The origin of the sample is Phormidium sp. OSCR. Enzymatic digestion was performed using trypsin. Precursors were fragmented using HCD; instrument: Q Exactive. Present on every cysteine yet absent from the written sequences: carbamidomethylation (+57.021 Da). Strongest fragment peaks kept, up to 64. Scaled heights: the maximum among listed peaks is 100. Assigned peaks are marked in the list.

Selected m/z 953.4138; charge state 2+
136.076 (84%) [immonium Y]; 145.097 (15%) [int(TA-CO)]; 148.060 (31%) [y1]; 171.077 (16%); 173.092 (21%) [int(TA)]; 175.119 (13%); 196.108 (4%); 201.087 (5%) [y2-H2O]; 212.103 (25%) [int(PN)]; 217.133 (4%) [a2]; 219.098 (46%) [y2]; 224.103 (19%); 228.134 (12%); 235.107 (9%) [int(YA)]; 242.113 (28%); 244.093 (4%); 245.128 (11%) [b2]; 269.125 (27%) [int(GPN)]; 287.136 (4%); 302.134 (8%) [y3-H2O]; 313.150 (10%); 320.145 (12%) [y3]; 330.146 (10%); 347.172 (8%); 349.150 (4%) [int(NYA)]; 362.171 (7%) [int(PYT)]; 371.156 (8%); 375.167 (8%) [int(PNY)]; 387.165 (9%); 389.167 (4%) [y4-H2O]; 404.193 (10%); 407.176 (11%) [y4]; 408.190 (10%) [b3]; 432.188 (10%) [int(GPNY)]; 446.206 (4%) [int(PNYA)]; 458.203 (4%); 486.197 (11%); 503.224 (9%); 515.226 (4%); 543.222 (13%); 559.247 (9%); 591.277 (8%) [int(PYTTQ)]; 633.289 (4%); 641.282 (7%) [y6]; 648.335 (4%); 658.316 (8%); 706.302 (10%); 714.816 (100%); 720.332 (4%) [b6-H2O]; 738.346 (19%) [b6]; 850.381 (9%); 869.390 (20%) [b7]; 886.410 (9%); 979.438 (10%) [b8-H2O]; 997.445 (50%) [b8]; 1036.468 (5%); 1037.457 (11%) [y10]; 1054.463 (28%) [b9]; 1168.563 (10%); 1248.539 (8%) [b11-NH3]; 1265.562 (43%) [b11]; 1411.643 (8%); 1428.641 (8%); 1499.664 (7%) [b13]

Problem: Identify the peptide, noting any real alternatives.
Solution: FPYTTQMQGPNYASTAE (prob. 0.90)

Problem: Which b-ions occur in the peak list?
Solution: b2, b3, b6, b7, b8, b9, b11 and b13.

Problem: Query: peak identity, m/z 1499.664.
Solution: m/z: 1499.664 | Ion: b13 | Description: the first 13 residues (FPYTTQMQGPNYA), charge 1+

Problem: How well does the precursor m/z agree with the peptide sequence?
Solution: Theory gives m/z 953.4198; the error is then -6.3 ppm.